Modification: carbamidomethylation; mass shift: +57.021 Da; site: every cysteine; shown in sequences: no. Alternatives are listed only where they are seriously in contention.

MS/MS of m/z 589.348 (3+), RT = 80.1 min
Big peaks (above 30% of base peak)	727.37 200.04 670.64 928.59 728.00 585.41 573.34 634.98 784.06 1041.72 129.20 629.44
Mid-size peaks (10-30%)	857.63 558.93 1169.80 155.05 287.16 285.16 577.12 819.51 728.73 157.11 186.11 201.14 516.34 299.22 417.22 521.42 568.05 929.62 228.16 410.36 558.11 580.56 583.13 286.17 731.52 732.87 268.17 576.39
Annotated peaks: {"129.20": "b2 or y1-H2O", "157.11": "b4²⁺", "200.04": "b3", "285.16": "y2-H2O or a4", "299.22": "b7²⁺", "417.22": "y3", "516.34": "y4", "521.42": "y9²⁺", "576.39": "y10-H2O²⁺", "585.41": "y10²⁺", "629.44": "y5", "634.98": "y11²⁺", "670.64": "y12²⁺", "727.37": "y13²⁺", "728.73": "y6", "732.87": "b15²⁺", "784.06": "y14²⁺", "819.51": "y15²⁺", "857.63": "y7", "928.59": "y8", "929.62": "y8 13C", "1041.72": "y9", "1169.80": "y10"}
Match: GAALNAVQIAEVLVNRK (99%)
Modified residues: none
Elemental formula: C77H136N24O23
Explained intensity: 68%
Bond coverage: 14 of 16
Observed mass: 1765.022 Da
Order not shown by the fragments: G1-A2, R16-K17

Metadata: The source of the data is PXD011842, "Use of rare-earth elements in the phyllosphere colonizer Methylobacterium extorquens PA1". Biological source: Methylorubrum extorquens PA1. The study examines how rare-earth elements such as La3+ regulate methanol dehydrogenases and other proteins in the phyllosphere bacterium Methylobacterium extorquens PA1. Proteomes of bacteria recovered from Arabidopsis thaliana leaves (in planta) were compared with those of bacteria grown on plates, and La3+-regulated proteins were identified in defined media. Sample details: strain: PA1; material: bacterial cells; setting: in planta (Arabidopsis thaliana phyllosphere). Cleaved with trypsin. Instrument = Orbitrap Fusion; fragmentation = HCD. Fragment m/z values are accurate only to about 0.5.